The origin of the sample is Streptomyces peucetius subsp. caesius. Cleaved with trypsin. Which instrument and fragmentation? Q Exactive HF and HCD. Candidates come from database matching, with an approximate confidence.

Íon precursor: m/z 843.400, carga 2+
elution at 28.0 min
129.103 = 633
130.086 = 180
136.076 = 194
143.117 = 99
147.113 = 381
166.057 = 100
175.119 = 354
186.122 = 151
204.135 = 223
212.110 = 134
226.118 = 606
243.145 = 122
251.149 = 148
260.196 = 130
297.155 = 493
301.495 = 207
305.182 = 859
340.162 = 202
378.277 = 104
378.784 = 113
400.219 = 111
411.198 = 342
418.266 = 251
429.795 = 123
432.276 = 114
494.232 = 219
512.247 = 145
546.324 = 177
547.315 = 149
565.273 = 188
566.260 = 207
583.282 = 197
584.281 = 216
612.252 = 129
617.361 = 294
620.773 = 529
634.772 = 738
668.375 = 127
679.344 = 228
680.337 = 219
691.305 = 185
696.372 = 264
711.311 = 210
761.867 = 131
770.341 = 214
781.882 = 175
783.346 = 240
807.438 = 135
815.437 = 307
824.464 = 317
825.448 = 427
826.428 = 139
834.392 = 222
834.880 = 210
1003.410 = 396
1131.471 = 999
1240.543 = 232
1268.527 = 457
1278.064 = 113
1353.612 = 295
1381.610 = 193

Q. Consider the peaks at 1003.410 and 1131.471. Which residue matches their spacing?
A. Gap: 128.061 | Match: glutamine (Q) | Residue mass: 128.059

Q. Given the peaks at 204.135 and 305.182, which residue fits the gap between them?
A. The residue mass of threonine (T) is 101.048, which matches the gap of 101.047.

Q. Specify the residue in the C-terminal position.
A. It is lysine (K).

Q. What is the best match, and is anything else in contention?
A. YFRDEYEQHITGK
Certainty: 0.99

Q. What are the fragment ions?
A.
m/z 147.113: y1
m/z 204.135: y2
m/z 305.182: y3
m/z 418.266: y4
m/z 761.867: y12(2+)
m/z 711.311: b5
m/z 1003.410: b7
m/z 1131.471: b8
m/z 1268.527: b9
m/z 634.772: b9(2+)
m/z 1381.610: b10
m/z 691.305: b10(2+)
m/z 770.341: b12(2+)
m/z 129.103: y1-H2O
m/z 130.086: y1-NH3
m/z 186.122: y2-H2O
m/z 1240.543: a9
m/z 1353.612: a10
m/z 834.392: prec-H2O(2+)
m/z 834.880: prec-NH3(2+)
m/z 136.076: Y immonium

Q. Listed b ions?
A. b5, b7, b8, b9, b10 and b12.

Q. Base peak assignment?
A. The peak at m/z 1131.471 is b8: the first 8 residues (YFRDEYEQ), charge 1+.

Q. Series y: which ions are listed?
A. y1, y2, y3, y4 and y12.

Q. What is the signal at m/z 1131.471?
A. The signal at m/z 1131.471 is annotated b8: the first 8 residues (YFRDEYEQ), charge 1+.